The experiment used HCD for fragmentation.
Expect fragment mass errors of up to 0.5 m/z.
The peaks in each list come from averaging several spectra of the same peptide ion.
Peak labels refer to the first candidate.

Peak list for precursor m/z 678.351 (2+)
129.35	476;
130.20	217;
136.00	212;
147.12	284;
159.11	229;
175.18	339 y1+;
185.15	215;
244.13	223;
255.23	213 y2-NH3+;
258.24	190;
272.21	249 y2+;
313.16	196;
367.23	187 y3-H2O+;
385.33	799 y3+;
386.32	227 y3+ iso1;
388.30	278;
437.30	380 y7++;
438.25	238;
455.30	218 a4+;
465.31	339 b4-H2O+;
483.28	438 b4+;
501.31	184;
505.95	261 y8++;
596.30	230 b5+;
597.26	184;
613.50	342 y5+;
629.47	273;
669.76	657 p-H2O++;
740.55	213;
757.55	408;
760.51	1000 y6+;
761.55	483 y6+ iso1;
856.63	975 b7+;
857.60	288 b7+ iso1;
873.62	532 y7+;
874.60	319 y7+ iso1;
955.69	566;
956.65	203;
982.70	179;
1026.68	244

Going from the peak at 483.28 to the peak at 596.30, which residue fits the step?
The peaks are 113.02 apart, matching leucine or isoleucine (L/I) with residue mass 113.08.

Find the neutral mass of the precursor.
1354.687 Da; that is (m/z − 1.00728) times 2.

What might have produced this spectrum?
ETDHLFLDLPR [0.99]

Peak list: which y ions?
y1, y2, y3, y5, y6, y7 and y8.

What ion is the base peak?
You are looking at y6+ at m/z 760.51, which corresponds to the last 6 residues (FLDLPR), charge 1+.

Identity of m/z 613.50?
The peak at m/z 613.50 comes from y5+, that is, the last 5 residues (LDLPR), charge 1+.